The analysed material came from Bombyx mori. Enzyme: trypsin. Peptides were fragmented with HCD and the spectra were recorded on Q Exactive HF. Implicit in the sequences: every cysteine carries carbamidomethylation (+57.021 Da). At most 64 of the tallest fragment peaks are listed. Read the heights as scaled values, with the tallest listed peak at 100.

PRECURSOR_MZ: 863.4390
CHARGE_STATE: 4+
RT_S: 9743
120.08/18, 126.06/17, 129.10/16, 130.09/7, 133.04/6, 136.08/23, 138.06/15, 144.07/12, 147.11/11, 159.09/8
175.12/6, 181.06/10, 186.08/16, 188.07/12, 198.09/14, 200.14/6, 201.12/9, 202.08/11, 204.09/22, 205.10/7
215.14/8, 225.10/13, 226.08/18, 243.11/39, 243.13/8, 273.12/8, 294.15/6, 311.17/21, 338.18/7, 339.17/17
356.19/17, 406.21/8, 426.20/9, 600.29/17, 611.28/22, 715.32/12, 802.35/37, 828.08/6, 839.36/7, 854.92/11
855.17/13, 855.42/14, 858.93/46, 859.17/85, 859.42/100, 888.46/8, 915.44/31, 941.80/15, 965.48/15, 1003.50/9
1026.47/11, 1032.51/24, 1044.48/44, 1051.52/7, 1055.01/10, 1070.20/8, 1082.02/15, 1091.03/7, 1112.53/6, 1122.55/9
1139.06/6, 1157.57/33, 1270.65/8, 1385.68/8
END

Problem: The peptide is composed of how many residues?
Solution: Peptide length = 32 residues.

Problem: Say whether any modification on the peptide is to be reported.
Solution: No, none to report.

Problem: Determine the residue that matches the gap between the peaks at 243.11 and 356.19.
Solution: Spacing 113.08 -> leucine or isoleucine (L/I), residue mass 113.08.

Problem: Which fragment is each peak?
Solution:
- 147.11: y1 +K
- 406.21: y3 +MQ
- 600.29: y5 +GH
- 715.32: y6 +D
- 802.35: y7 +S
- 915.44: y8 +L
- 1044.48: y9 +E
- 1157.57: y10 +I
- 1270.65: y11 +I
- 1385.68: y12 +D
- 1055.01: y19 2+
- 888.46: y25 3+
- 941.80: y26 3+ +C
- 965.48: y27 3+ +A
- 1003.50: y28 3+ +N
- 1032.51: y29 3+ +S
- 1070.20: y30 3+ +I
- 243.11: b2 +QN
- 356.19: b3 +I
- 1091.03: b21 2+
- 129.10: y1-H2O
- 130.09: y1-NH3
- 1026.47: y9-H2O
- 225.10: b2-H2O
- 226.08: b2-NH3
- 338.18: b3-H2O
- 339.17: b3-NH3
- 426.20: b4-NH3
- 611.28: b6-NH3
- 1112.53: b11-H2O
- 1082.02: b21-H2O 2+
- 1139.06: b22-NH3 2+
- 858.93: parent-H2O 4+
- 859.17: parent-NH3 4+
- 201.12: int IS
- 202.08: int SN
- 215.14: int TI
- 243.13: int IE
- 273.12: int SNA
- 133.04: imm. C(cam)
- 859.42: parent-NH3 4+ M+1

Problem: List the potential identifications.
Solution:
1) QNISNACGTIALVHSVANNTDIIELSDGHMQK, probability 0.99